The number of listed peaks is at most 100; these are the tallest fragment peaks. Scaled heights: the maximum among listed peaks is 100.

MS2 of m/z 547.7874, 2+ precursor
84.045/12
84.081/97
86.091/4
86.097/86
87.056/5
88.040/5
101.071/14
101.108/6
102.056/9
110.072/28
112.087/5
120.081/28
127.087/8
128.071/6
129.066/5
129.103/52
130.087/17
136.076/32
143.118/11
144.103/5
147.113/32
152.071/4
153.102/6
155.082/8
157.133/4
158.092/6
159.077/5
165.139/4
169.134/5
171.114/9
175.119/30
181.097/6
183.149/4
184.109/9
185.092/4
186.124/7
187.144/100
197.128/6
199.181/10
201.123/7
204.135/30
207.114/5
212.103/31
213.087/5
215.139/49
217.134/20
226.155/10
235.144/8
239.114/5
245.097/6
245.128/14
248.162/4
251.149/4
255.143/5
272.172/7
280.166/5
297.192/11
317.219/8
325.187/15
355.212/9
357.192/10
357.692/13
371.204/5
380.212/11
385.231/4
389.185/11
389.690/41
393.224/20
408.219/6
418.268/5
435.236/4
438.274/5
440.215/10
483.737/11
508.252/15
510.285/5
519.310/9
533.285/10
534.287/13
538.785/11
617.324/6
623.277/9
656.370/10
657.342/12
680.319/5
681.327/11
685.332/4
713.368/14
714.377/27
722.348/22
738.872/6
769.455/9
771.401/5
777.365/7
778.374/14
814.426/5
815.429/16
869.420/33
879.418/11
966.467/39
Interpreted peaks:
- y1, 175.119
- y3, 393.224
- y4, 508.252
- y5, 623.277
- y6, 722.348
- y7, 869.420
- y8, 966.467
- y8++, 483.737
- b2, 226.155
- y1-NH3, 158.092
- b3-H2O, 355.212
- a1, 101.108
- precursor-H2O++, 538.785
- imm K-NH3, 84.081
- imm D, 88.040
- imm R-NH3, 112.087
- imm F, 120.081
Possible sequences:
1. KPFVDDFAR | 0.99
Formula: C51H75N13O14; Error: +4.2 ppm; Backbone bonds with an ion: 7 of 8; Protein match: Spectrin beta chain (sma-1, G5EFW3); Precursor neutral mass: 1093.560 Da; Order not shown by the fragments: F7-A8

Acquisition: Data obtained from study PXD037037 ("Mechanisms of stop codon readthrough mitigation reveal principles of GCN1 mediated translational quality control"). Species in the dataset: Caenorhabditis elegans and Homo sapiens. Proteolytic enzyme: trypsin. How were the spectra acquired? On Q Exactive HF, using HCD.